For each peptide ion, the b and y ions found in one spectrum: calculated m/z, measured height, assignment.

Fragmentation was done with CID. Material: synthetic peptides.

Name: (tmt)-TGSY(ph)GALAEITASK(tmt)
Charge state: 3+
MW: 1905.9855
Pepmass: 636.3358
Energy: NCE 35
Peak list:
1. (331.218 22) b1
2. (374.742 54) y5²⁺
3. (376.276 1000) y1
4. (439.263 22) y6²⁺
5. (463.308 859) y2
6. (474.782 33) y7²⁺
7. (475.271 22) b3
8. (531.324 22) y8²⁺
9. (534.345 272) y3
10. (566.842 22) y9²⁺
11. (716.868 11) y11²⁺
12. (718.301 22) b4
13. (748.477 43) y5
14. (760.384 11) y12²⁺
15. (775.323 11) b5
16. (846.360 65) b6
17. (877.519 43) y6
18. (959.444 109) b7
19. (1030.481 54) b8
20. (1159.523 87) b9

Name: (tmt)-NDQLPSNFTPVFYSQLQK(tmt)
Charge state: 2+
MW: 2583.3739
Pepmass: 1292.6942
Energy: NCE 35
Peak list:
1. (376.276 70) y1
2. (459.240 550) b2
3. (504.334 90) y2
4. (587.299 600) b3
5. (617.418 100) y3
6. (700.383 900) b4
7. (720.408 10) y10²⁺
8. (745.477 50) y4
9. (797.435 30) b5
10. (832.509 300) y5
11. (884.468 40) b6
12. (943.006 10) y14²⁺
13. (995.572 300) y6
14. (998.510 160) b7
15. (999.549 60) y15²⁺
16. (1142.641 400) y7
17. (1145.579 270) b8
18. (1241.709 10) y8
19. (1246.627 590) b9
20. (1338.762 970) y9
21. (1439.810 290) y10
22. (1442.748 130) b11
23. (1586.878 170) y11
24. (1589.816 130) b12
25. (1700.921 70) y12
26. (1752.879 120) b13
27. (1787.953 50) y13
28. (1839.911 50) b14
29. (1885.006 1000) y14
30. (1967.970 30) b15
31. (1998.090 50) y15

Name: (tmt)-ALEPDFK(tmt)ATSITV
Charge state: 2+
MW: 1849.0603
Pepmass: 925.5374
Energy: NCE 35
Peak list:
1. (301.207 170) b1
2. (414.291 220) b2
3. (543.334 820) b3
4. (630.374 210) b7²⁺
5. (640.387 20) b4
6. (654.374 20) y10²⁺
7. (665.892 220) b8²⁺
8. (716.416 340) b9²⁺
9. (718.895 10) y11²⁺
10. (755.414 890) b5
11. (759.932 880) b10²⁺
12. (816.474 860) b11²⁺
13. (866.998 820) b12²⁺
14. (902.482 90) b6
15. (948.593 70) y7
16. (1095.661 750) y8
17. (1210.688 30) y9
18. (1259.740 40) b7
19. (1307.741 1000) y10
20. (1330.777 30) b8
21. (1431.825 10) b9
22. (1436.783 130) y11
23. (1549.867 130) y12

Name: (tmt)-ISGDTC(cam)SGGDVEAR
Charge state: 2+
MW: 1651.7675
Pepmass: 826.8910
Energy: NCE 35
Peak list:
1. (246.156 210) y2
2. (343.254 210) b1
3. (375.199 20) y3
4. (430.286 90) b2
5. (474.267 640) y4
6. (475.703 110) y9²⁺
7. (487.308 50) b3
8. (589.294 30) y5
9. (602.335 1000) b4
10. (646.315 30) y6
11. (655.768 10) y13²⁺
12. (703.337 150) y7
13. (790.369 120) y8
14. (863.413 120) b6
15. (950.445 170) b7
16. (1007.467 40) b8
17. (1051.447 930) y10
18. (1064.488 60) b9
19. (1166.474 30) y11
20. (1179.515 900) b10
21. (1223.496 120) y12
22. (1278.583 70) b11
23. (1310.528 420) y13
24. (1407.626 350) b12
25. (1478.663 90) b13

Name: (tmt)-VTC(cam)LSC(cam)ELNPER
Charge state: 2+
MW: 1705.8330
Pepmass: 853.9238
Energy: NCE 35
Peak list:
1. (329.239 360) b1
2. (401.214 250) y3
3. (430.286 130) b2
4. (459.211 30) y7²⁺
5. (515.257 180) y4
6. (559.269 20) y9²⁺
7. (590.317 310) b3
8. (628.341 580) y5
9. (639.284 30) y10²⁺
10. (703.401 340) b4
11. (757.384 100) y6
12. (790.433 220) b5
13. (917.415 100) y7
14. (950.464 90) b6
15. (1004.447 490) y8
16. (1079.506 610) b7
17. (1117.531 220) y9
18. (1192.590 340) b8
19. (1277.561 240) y10
20. (1306.633 730) b9
21. (1378.609 1000) y11
22. (1403.686 30) b10
23. (1532.729 310) b11

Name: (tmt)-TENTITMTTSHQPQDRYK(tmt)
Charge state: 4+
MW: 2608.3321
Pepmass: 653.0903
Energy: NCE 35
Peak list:
1. (313.513 15) y5³⁺
2. (331.218 31) b1
3. (348.224 92) y3²⁺
4. (376.276 138) y1
5. (405.737 31) y4²⁺
6. (434.237 154) y8³⁺
7. (460.260 62) b2
8. (463.247 123) y9³⁺
9. (496.930 169) y10³⁺
10. (518.293 584) y6²⁺
11. (530.613 215) y11³⁺
12. (539.339 108) y2
13. (574.303 431) b3
14. (582.322 338) y7²⁺
15. (607.975 446) y13³⁺
16. (645.670 77) y14³⁺
17. (675.351 539) b4
18. (679.353 15) y15³⁺
19. (691.007 77) b16³⁺
20. (694.368 692) y9²⁺
21. (695.440 215) y3
22. (717.367 62) y16³⁺
23. (723.858 62) b11²⁺
24. (744.891 984) y10²⁺
25. (760.381 77) y17³⁺
26. (787.888 292) b12²⁺
27. (788.435 523) b5
28. (795.415 969) y11²⁺
29. (810.467 46) y4
30. (836.414 31) b13²⁺
31. (860.936 569) y12²⁺
32. (889.483 261) b6
33. (900.443 277) b14²⁺
34. (911.459 1000) y13²⁺
35. (957.957 154) b15²⁺
36. (968.001 46) y14²⁺
37. (1018.525 15) y15²⁺
38. (1020.523 77) b7
39. (1035.578 154) y6
40. (1075.547 46) y16²⁺
41. (1121.571 31) b8
42. (1222.619 15) b9

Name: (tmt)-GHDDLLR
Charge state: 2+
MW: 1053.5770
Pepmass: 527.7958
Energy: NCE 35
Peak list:
1. (175.119 167) y1
2. (258.661 30) y4²⁺
3. (287.192 45) b1
4. (288.203 45) y2
5. (327.656 242) b4²⁺
6. (384.198 197) b5²⁺
7. (384.704 91) y6²⁺
8. (401.287 818) y3
9. (424.251 106) b2
10. (440.740 61) b6²⁺
11. (516.314 545) y4
12. (539.278 561) b3
13. (631.341 91) y5
14. (654.304 1000) b4
15. (767.389 182) b5
16. (768.400 106) y6
17. (880.473 242) b6

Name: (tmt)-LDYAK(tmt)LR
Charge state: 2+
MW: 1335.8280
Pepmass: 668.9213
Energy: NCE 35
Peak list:
1. (288.203 30) y2
2. (343.254 120) b1
3. (358.753 30) y4²⁺
4. (440.284 740) y5²⁺
5. (458.281 1000) b2
6. (497.798 120) y6²⁺
7. (525.323 180) b5²⁺
8. (581.865 270) b6²⁺
9. (621.345 100) b3
10. (645.461 90) y3
11. (692.382 40) b4
12. (716.498 110) y4
13. (879.561 960) y5
14. (994.588 240) y6
15. (1049.640 100) b5
16. (1162.724 230) b6

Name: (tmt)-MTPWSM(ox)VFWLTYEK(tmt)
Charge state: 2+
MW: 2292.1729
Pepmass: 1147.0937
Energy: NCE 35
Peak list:
1. (361.211 286) b1
2. (376.276 571) y1
3. (462.258 714) b2
4. (505.318 286) y2
5. (668.382 571) y3
6. (745.390 428) b4
7. (769.429 1000) y4
8. (832.422 428) b5
9. (882.513 857) y5
10. (916.468 286) y12²⁺
11. (966.992 286) y13²⁺
12. (979.458 143) b6
13. (1068.593 1000) y6
14. (1078.526 286) b7
15. (1215.661 857) y7
16. (1225.595 286) b8
17. (1314.729 286) y8
18. (1411.674 143) b9
19. (1461.765 286) y9
20. (1524.758 286) b10
21. (1548.797 143) y10
22. (1831.929 571) y12

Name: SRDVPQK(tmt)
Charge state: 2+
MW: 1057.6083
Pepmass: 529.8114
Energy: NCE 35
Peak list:
1. (229.622 130) b4²⁺
2. (244.140 80) b2
3. (342.177 300) b6²⁺
4. (359.167 470) b3
5. (376.276 410) y1
6. (408.245 40) y5²⁺
7. (458.236 320) b4
8. (486.295 420) y6²⁺
9. (504.334 320) y2
10. (555.289 30) b5
11. (601.387 1000) y3
12. (683.347 110) b6
13. (700.456 430) y4
14. (815.482 280) y5

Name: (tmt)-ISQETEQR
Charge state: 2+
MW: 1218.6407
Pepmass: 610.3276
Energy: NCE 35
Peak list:
1. (175.119 40) y1
2. (267.138 30) y4²⁺
3. (303.178 640) y2
4. (343.254 140) b1
5. (430.286 60) b2
6. (432.220 10) y3
7. (533.268 340) y4
8. (558.345 110) b3
9. (662.310 50) y5
10. (687.387 390) b4
11. (788.435 190) b5
12. (790.369 60) y6
13. (877.401 400) y7
14. (917.478 1000) b6
15. (1045.536 240) b7

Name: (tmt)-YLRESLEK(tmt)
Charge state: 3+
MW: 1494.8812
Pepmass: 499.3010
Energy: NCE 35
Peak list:
1. (188.642 50) y1²⁺
2. (309.705 40) y3²⁺
3. (331.713 530) b3²⁺
4. (376.276 1000) y1
5. (393.234 200) b1
6. (396.234 200) b4²⁺
7. (417.742 180) y5²⁺
8. (439.750 260) b5²⁺
9. (505.318 840) y2
10. (506.318 430) b2
11. (552.335 240) y7²⁺
12. (560.814 660) b7²⁺
13. (618.402 390) y3
14. (662.419 430) b3
15. (705.434 380) y4
16. (791.461 10) b4
17. (834.477 240) y5
18. (991.577 30) b6
19. (1120.620 30) b7

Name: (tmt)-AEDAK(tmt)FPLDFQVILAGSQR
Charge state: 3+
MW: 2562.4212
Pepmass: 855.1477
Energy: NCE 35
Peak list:
1. (301.207 30) b1
2. (430.250 70) b2
3. (447.231 60) y4
4. (487.290 160) b5²⁺
5. (518.268 70) y5
6. (545.277 430) b3
7. (560.824 210) b6²⁺
8. (609.350 40) b7²⁺
9. (616.314 30) b4
10. (631.352 120) y6
11. (665.892 120) b8²⁺
12. (722.401 10) y13²⁺
13. (723.406 1000) b9²⁺
14. (744.436 180) y7
15. (796.940 90) b10²⁺
16. (843.505 90) y8
17. (860.969 290) b11²⁺
18. (910.503 360) b12²⁺
19. (967.045 300) b13²⁺
20. (971.563 80) y9
21. (973.572 50) b5
22. (974.565 50) y15²⁺
23. (1010.083 750) y16²⁺
24. (1023.587 130) b14²⁺
25. (1059.106 50) b15²⁺
26. (1067.597 80) y17²⁺
27. (1087.617 30) b16²⁺
28. (1118.632 630) y10
29. (1120.640 120) b6
30. (1132.118 40) y18²⁺
31. (1195.162 90) b18²⁺
32. (1217.693 20) b7
33. (1233.659 110) y11
34. (1346.743 20) y12
35. (1443.795 170) y13
36. (1445.804 40) b9
37. (1590.864 40) y14
38. (1592.872 10) b10